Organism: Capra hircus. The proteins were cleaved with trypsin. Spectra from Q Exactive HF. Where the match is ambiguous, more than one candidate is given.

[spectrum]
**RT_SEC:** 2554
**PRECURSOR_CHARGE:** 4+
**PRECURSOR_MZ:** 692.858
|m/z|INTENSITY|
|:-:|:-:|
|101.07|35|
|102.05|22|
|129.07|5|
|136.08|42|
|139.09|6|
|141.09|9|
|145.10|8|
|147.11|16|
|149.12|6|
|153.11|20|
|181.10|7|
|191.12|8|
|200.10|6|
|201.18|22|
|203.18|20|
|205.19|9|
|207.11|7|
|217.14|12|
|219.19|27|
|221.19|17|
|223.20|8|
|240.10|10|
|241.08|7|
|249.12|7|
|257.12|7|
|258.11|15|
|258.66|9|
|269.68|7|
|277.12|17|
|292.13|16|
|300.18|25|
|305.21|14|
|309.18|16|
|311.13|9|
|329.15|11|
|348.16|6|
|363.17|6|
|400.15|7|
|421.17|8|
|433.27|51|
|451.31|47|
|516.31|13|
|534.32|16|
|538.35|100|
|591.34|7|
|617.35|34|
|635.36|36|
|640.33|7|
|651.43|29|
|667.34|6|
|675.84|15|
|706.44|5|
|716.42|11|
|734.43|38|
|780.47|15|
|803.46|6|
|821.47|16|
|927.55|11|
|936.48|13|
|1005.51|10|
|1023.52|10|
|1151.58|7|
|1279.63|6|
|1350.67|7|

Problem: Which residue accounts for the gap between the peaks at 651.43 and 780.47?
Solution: Observed difference: 129.04. Matching residue: glutamate (E). Residue mass: 129.04.

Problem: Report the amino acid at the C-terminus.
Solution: That is lysine (K).

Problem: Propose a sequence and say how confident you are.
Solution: [iTRAQ8plex]-QTTVSN[Deamidated]SQQAYQEAFEISK[iTRAQ8plex]
P(correct): 0.98

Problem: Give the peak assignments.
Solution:
| m/z | ion |
|---|---|
| 101.07 | imm(Q) |
| 102.05 | imm(E) |
| 136.08 | imm(Y) |
| 240.10 | internal-QE-H2O |
| 249.12 | internal-FE-CO |
| 257.12 | internal-QQ |
| 258.11 | internal-QE |
| 269.68 | y2^2 |
| 277.12 | internal-FE |
| 292.13 | internal-YQ |
| 305.21 | tag ion |
| 311.13 | internal-QEA-H2O |
| 329.15 | internal-QEA |
| 348.16 | internal-EAF |
| 421.17 | internal-YQE |
| 433.27 | b1 |
| 451.31 | y1 |
| 516.31 | b2-H2O |
| 534.32 | b2 |
| 538.35 | y2 |
| 617.35 | b3-H2O |
| 635.36 | b3 |
| 651.43 | y3 |
| 706.44 | a4 |
| 716.42 | b4-H2O |
| 734.43 | b4 |
| 780.47 | y4 |
| 803.46 | b5-H2O |
| 927.55 | y5 |
| 936.48 | b6 |
| 1005.51 | b7-H2O |
| 1023.52 | b7 |
| 1151.58 | b8 |
| 1279.63 | b9 |
| 1350.67 | b10 |

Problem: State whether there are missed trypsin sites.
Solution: None.

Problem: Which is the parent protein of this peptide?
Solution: 14-3-3 domain-containing protein (A0A8C2P595), residues 226 to 244 (shared; other genes: 3).

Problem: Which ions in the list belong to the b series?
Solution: b1, b2, b3, b4, b6, b7, b8, b9 and b10.